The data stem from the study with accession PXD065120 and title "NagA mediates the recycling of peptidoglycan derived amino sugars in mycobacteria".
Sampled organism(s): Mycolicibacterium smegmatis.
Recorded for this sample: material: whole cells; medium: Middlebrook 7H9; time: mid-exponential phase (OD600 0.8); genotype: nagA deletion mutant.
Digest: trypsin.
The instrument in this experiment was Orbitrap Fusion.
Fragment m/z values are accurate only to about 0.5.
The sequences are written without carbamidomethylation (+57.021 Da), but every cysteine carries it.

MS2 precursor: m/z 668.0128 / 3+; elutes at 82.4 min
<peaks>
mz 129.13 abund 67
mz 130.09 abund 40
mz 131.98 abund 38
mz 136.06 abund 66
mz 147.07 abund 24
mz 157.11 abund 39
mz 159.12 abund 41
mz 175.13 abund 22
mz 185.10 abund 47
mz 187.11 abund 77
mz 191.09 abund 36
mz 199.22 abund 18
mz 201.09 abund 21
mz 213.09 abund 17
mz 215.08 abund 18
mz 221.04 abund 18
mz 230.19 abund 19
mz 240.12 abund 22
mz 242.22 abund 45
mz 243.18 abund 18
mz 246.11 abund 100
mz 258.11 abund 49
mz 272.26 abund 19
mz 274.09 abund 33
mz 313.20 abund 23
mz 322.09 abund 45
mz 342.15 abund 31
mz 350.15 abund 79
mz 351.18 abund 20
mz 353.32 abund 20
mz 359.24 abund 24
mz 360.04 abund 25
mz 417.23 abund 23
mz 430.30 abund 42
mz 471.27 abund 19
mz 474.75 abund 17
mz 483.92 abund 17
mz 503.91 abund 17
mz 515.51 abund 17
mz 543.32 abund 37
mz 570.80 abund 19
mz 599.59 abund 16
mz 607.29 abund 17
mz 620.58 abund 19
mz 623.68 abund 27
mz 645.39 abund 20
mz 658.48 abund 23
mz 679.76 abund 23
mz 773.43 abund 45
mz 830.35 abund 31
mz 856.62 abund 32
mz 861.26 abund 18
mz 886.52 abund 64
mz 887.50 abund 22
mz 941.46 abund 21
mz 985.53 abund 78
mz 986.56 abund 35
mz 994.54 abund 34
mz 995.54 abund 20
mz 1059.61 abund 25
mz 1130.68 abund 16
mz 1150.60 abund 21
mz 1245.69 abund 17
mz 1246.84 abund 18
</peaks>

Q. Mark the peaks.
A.
147.07  y1
417.23  y4
645.39  y6
773.43  y7
830.35  y8
1059.61  y10
1130.68  y11
1245.69  y12
623.68  y12++
274.09  b2
129.13  y1-H2O
941.46  y9-NH3
246.11  a2
679.76  y13++ or b12++
159.12  imm W

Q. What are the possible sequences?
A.
#1 SWQELLDATQGQLDAAKK [99%]